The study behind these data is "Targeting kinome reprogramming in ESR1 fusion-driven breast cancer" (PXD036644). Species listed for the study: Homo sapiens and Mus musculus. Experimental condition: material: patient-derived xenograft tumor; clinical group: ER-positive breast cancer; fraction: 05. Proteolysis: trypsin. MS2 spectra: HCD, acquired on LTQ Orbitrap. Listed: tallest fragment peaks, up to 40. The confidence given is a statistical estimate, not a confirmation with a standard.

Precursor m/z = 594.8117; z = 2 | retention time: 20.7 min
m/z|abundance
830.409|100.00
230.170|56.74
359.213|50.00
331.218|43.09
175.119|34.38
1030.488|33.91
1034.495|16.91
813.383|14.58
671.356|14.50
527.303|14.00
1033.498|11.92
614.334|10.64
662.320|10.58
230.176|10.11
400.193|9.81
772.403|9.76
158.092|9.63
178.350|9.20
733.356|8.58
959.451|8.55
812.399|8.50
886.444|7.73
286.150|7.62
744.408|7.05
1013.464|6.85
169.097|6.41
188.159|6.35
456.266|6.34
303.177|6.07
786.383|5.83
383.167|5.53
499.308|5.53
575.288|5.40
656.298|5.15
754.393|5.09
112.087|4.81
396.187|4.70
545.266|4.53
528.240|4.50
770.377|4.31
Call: [+229.1629]-EPASGTNQR - 99%
Mods: a TMT 6/10/11-plex tag on the N-terminus
Elemental formula: C45[13C]4H82N15[15N]O18
Calculated monoisotopic mass: 1187.6098 Da
Precursor error: -0.8 ppm
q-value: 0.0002
Organism: Mus musculus
Measured neutral mass: 1187.609 Da
Stretches of unproven order: none
Fragment ions: 175.119: y1, 303.177: y2, 575.288: y5, 662.320: y6, 733.356: y7, 830.409: y8, 359.213: b1, 456.266: b2, 527.303: b3, 614.334: b4, 671.356: b5, 772.403: b6, 886.444: b7, 158.092: y1-NH3, 286.150: y2-NH3, 400.193: y3-NH3, 812.399: y8-H2O, 813.383: y8-NH3, 754.393: b6-H2O, 331.218: a1, 499.308: a3, 744.408: a6, 169.097: int(PA), 528.240: int(PASGTN), 112.087: imm. R-NH3, 230.170: tag ion